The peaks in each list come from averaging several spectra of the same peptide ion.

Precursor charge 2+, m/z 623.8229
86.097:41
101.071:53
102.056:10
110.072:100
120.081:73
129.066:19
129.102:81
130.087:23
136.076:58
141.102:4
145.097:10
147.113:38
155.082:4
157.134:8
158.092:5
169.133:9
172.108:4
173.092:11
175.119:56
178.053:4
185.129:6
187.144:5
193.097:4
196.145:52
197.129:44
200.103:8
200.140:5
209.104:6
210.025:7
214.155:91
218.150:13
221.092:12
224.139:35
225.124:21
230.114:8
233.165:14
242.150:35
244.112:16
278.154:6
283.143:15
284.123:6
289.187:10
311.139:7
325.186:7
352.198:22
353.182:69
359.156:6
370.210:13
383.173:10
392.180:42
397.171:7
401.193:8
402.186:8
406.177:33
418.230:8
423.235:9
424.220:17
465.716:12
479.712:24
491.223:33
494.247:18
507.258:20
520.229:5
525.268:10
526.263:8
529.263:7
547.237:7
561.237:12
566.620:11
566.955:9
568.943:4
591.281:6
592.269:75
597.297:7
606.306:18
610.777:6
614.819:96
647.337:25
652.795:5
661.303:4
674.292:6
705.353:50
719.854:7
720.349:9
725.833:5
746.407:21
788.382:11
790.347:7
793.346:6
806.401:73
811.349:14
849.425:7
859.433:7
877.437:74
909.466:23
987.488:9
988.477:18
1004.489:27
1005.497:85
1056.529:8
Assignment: QIQATLTSNDR
Probability correct: 99%
Calculated mass: 1245.6313 Da; Matched intensity: 48%; Bond coverage: 7 of 10; Protein: p-aminobenzoyl-glutamate hydrolase subunit B (abgB, P76052); Protein's organism: Escherichia coli; Order taken from the database: Q1-I2, S8-D10
Fragment ions:
m/z 86.097: imm L/I
m/z 101.071: a1
m/z 145.097: internal AT-CO
m/z 155.082: internal AT-H2O
m/z 158.092: y1-NH3
m/z 172.108: internal QA-CO
m/z 173.092: internal AT
m/z 175.119: y1
m/z 200.103: internal QA
m/z 214.155: a2
m/z 224.139: b2-H2O
m/z 225.124: b2-NH3
m/z 242.150: b2
m/z 352.198: b3-H2O
m/z 353.182: y6(2+)
m/z 370.210: b3
m/z 423.235: b4-H2O
m/z 424.220: b4-NH3
m/z 491.223: y4
m/z 494.247: y9-H2O(2+)
m/z 525.268: b5-NH3
m/z 592.269: y5
m/z 614.819: precursor-H2O(2+)
m/z 705.353: y6
m/z 806.401: y7
m/z 859.433: y8-H2O
m/z 877.437: y8
m/z 987.488: y9-H2O
m/z 988.477: y9-NH3
m/z 1005.497: y9

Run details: Sample: Escherichia coli. MS/MS fragmentation: HCD.